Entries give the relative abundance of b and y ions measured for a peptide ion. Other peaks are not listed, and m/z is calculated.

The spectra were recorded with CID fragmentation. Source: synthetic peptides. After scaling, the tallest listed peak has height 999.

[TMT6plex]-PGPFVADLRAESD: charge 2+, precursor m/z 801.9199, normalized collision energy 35
384.244 30 b2
577.258 10 y5
591.845 70 b9²⁺
627.364 20 b10²⁺
628.366 60 b4
690.342 999 y6
691.885 300 b11²⁺
727.434 90 b5
735.401 160 b12²⁺
876.406 30 y8
913.498 999 b7
975.474 20 y9
1026.582 20 b8
1219.595 40 y11
1276.617 20 y12

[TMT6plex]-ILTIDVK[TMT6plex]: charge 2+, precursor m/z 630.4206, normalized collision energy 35
343.254 300 b1
376.276 160 y1
456.338 230 b2
475.344 999 y2
557.386 180 b3
590.371 210 y3
670.470 80 b4
703.455 150 y4
785.497 809 b5
804.503 290 y5
884.565 80 b6
917.587 430 y6

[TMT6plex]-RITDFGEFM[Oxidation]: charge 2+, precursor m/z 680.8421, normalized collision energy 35
313.122 200 y2
358.219 360 b4²⁺
386.271 70 b1
431.753 80 b5²⁺
460.264 70 b6²⁺
499.186 60 y4
524.785 719 b7²⁺
598.319 629 b8²⁺
600.403 60 b3
646.254 420 y5
715.430 999 b4
761.281 20 y6
862.498 110 b5
919.520 70 b6
975.413 20 y8
1048.562 340 b7
1195.631 150 b8

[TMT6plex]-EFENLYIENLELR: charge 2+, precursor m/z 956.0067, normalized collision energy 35
288.203 315 y2
359.213 631 b1
443.753 105 y7²⁺
506.281 210 b2
530.330 210 y4
635.324 473 b3
644.373 683 y5
703.370 105 y11²⁺
749.367 789 b4
773.415 421 y6
776.904 368 y12²⁺
862.451 946 b5
886.499 526 y7
1025.514 999 b6
1049.563 683 y8
1138.598 841 b7
1162.647 526 y9
1267.641 579 b8
1276.690 683 y10
1381.684 158 b9
1405.732 368 y11
1494.768 158 b10
1552.801 526 y12
1623.810 315 b11
1736.894 210 b12

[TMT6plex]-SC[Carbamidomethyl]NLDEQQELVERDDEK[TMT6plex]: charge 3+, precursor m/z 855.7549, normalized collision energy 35
317.202 30 b1
368.190 20 y4²⁺
376.276 130 y1
446.240 90 y5²⁺
477.233 10 b2
505.318 440 y2
510.762 10 y6²⁺
560.296 30 y7²⁺
591.276 60 b3
616.838 150 y8²⁺
620.345 270 y3
681.359 30 y9²⁺
704.360 90 b4
735.372 100 y4
745.388 40 y10²⁺
809.418 120 y11²⁺
819.387 529 b5
873.939 529 y12²⁺
891.473 20 y5
915.946 210 b13²⁺
931.452 100 y13²⁺
948.429 130 b6
973.460 240 b14²⁺
987.995 40 y14²⁺
1020.516 30 y6
1030.973 999 b15²⁺
1045.016 90 y15²⁺
1076.488 90 b7
1095.495 230 b16²⁺
1119.584 20 y7
1125.031 90 y16²⁺
1204.547 470 b8
1232.668 20 y8
1333.589 90 b9
1446.673 40 b10
1489.770 10 y10
1545.742 20 b11
1674.784 40 b12

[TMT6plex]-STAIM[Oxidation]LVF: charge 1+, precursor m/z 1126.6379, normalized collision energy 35
418.250 30 b2
489.287 70 b3
602.371 150 b4
749.406 140 b5
862.491 360 b6
961.559 999 b7

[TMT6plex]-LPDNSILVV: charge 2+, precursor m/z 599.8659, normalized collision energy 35
217.155 200 y2
330.239 200 y3
343.254 200 b1
555.334 400 b3
869.493 400 b6
982.577 999 b7

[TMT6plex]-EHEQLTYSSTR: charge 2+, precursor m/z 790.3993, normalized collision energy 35
276.167 61 y2
357.674 61 y6²⁺
359.213 848 b1
363.199 151 y3
414.217 30 y7²⁺
433.732 151 b5²⁺
450.231 212 y4
478.246 30 y8²⁺
484.256 91 b6²⁺
496.272 363 b2
542.767 91 y9²⁺
565.788 91 b7²⁺
609.304 121 b8²⁺
611.297 484 y10²⁺
613.294 242 y5
625.314 999 b3
703.344 303 b10²⁺
714.342 484 y6
753.373 848 b4
827.426 242 y7
866.457 212 b5
955.484 787 y8
967.505 182 b6
1084.527 545 y9
1130.568 212 b7
1217.600 91 b8
1221.586 757 y10
1405.680 182 b10

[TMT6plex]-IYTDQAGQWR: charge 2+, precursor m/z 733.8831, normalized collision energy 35
343.254 500 b1
361.198 38 y2
489.257 38 y3
506.318 154 b2
546.278 77 y4
562.760 154 y9²⁺
607.365 77 b3
617.315 115 y5
722.392 960 b4
745.374 999 y6
850.451 115 b5
860.401 77 y7
921.488 115 b6
961.449 154 y8
978.509 115 b7
1106.568 269 b8
1124.512 730 y9
1292.647 77 b9

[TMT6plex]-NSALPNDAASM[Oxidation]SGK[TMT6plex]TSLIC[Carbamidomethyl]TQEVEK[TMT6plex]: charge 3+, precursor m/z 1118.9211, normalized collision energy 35
376.276 133 y1
431.245 67 b2
502.282 200 b3
505.318 67 y2
604.387 133 y3
615.366 466 b4
733.429 67 y4
909.975 133 b14²⁺
941.489 599 b7
960.498 67 b15²⁺
962.536 200 y6
976.050 200 y13²⁺
1004.015 133 b16²⁺
1012.526 333 b8
1019.566 133 y14²⁺
1060.557 400 b17²⁺
1083.563 999 b9
1122.566 67 y7
1136.600 67 y16²⁺
1172.119 67 y17²⁺
1197.114 67 b19²⁺
1207.637 666 y18²⁺
1235.650 200 y8
1265.151 67 y19²⁺
1348.734 67 y9
1370.698 932 y21²⁺
1376.188 67 b22²⁺
1425.723 67 b23²⁺
1427.241 133 y22²⁺
1435.766 133 y10
1462.759 67 y23²⁺
1490.244 133 b24²⁺
1506.275 67 y24²⁺
1536.814 133 y11

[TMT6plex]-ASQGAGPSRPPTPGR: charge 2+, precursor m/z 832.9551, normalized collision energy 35
301.207 80 b1
329.193 90 y3
388.239 90 b2
390.727 10 y7²⁺
430.241 20 y4
511.281 20 y10²⁺
516.298 100 b3
521.286 70 b9²⁺
527.294 30 y5
546.799 20 y11²⁺
569.812 10 b10²⁺
573.319 140 b4
575.310 50 y12²⁺
618.338 80 b11²⁺
624.346 999 y6
639.339 60 y13²⁺
644.357 200 b5
668.862 140 b12²⁺
682.855 80 y14²⁺
701.378 160 b6
717.389 20 b13²⁺
745.899 380 b14²⁺
780.448 40 y7
798.431 20 b7
867.480 20 y8
885.463 70 b8
964.532 50 y9
1021.554 70 y10
1041.564 889 b9
1092.591 50 y11
1138.617 10 b10
1149.612 30 y12
1277.671 10 y13
1336.717 120 b12
1364.703 20 y14
1490.791 140 b14